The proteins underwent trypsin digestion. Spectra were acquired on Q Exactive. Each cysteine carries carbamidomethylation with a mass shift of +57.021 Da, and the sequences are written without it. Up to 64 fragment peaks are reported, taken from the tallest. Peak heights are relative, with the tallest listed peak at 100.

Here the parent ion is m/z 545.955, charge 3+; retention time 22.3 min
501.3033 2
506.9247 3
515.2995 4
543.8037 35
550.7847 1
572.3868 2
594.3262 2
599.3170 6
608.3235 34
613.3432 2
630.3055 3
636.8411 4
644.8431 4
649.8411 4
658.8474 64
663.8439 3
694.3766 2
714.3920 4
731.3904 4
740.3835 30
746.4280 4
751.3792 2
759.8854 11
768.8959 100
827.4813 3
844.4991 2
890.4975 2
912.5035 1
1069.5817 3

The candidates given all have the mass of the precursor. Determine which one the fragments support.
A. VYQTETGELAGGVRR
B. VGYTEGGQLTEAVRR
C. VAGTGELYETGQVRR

B. b and y ions matched to peaks: 1 for A, 7 for B and 1 for C.

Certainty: confident, 99%
Assignments:
y7+ 844.4991
y9++ +GQ 515.2995
y10++ +G 543.8037
y11++ +E 608.3235
y12++ +T 658.8474
y13++ +Y 740.3835
y14++ +G 768.8959
y5-NH3+ 613.3432
y6-NH3+ 714.3920
y7-NH3+ 827.4813
y10-NH3+ 1069.5817
y11-H2O++ 599.3170
y12-H2O++ 649.8411
y14-H2O++ 759.8854